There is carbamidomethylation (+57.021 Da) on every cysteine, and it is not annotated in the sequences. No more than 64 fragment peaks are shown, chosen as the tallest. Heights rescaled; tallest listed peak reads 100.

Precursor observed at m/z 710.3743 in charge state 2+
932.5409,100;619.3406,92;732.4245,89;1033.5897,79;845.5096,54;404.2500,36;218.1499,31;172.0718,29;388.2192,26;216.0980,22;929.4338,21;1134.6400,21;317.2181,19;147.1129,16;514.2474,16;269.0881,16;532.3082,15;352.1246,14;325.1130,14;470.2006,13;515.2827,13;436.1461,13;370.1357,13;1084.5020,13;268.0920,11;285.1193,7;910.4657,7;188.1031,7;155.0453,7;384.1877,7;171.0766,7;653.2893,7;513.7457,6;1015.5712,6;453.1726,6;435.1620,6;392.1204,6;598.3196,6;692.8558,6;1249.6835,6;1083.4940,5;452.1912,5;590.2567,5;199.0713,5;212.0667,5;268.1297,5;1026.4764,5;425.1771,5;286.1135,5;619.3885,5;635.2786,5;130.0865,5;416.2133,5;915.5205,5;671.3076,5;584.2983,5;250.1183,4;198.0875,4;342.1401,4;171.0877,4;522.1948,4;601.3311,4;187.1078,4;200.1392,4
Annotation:
y1	147.1129
y2	218.1499
y3	317.2181
y4	404.2500
y5	532.3082
y6	619.3406
y7	732.4245
y8	845.5096
y9	932.5409
y10	1033.5897
y11	1134.6400
b2	172.0718
b3	286.1135
y1-17	130.0865
y2-18	200.1392
y5-17	515.2827
y6-18	601.3311
y9-17	915.5205
y10-18	1015.5712
b2-17	155.0453
b3-17	269.0881
b4-17	370.1357
b5-18	470.2006
internal SV	187.1078
internal NT-28	188.1031
internal NT-18	198.0875
internal NT	216.0980
internal LSQS	416.2133
Best candidate: GNNTTSLLSQSVAK [very high, 99%]
Mods: none
Molecular formula: C58H102N18O23
Precursor error: -1.7 ppm
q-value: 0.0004
Organism: Mus musculus
Precursor neutral mass: 1418.734 Da
Residues whose order the peaks leave open: G1-N2

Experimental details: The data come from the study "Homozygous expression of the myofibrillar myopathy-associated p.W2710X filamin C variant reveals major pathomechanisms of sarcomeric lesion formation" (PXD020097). The sample was sourced from Mus musculus. Conditions of this sample: material: soleus muscle fiber sarcoplasm, laser-microdissected; extract: tryptic digest. Proteins were subjected to digestion with trypsin. Acquisition instrument: Q Exactive.